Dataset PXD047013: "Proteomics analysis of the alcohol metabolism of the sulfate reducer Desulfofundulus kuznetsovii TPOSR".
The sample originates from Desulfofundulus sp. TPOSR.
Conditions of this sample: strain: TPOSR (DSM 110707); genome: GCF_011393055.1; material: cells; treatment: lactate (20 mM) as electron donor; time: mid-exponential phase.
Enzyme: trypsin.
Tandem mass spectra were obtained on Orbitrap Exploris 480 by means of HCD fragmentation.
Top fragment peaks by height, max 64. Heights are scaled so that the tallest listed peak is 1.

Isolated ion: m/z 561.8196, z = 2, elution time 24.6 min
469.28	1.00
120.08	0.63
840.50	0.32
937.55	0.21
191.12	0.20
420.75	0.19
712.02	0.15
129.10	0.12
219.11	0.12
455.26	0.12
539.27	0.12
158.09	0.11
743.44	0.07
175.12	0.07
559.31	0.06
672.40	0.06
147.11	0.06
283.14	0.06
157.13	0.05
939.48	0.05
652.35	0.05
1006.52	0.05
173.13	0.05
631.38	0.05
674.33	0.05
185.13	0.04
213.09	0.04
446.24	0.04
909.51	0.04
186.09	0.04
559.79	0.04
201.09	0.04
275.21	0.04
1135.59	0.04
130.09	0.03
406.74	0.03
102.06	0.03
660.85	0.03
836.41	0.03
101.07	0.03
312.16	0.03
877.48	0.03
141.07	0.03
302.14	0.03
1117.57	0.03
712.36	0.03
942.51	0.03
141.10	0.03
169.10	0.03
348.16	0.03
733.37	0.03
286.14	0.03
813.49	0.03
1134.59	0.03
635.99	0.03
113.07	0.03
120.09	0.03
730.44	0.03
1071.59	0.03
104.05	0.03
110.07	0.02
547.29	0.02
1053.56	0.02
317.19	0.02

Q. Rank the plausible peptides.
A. NAPPALLEAAR (confidence 0.99)

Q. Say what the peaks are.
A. 175.12 (y1), 317.19 (y3), 446.24 (y4), 559.31 (y5), 672.40 (y6), 743.44 (y7), 840.50 (y8), 420.75 (y8 2+), 937.55 (y9), 469.28 (y9 2+), 186.09 (b2), 283.14 (b3), 877.48 (b9), 547.29 (b6-NH3), 158.09 (a2), 141.10 (internal AP-CO), 157.13 (internal AL-CO), 169.10 (internal AP), 185.13 (internal AL), 201.09 (internal EA), 102.06 (immonium E)

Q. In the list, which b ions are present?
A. b2, b3 and b9.

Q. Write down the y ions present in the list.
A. y1, y3, y4, y5, y6, y7, y8 and y9.

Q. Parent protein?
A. Pimeloyl-ACP methyl ester carboxylesterase (SAMN02745219_00895, A0A1M6DFB6, Desulfofundulus thermosubterraneus), residues 153 to 163.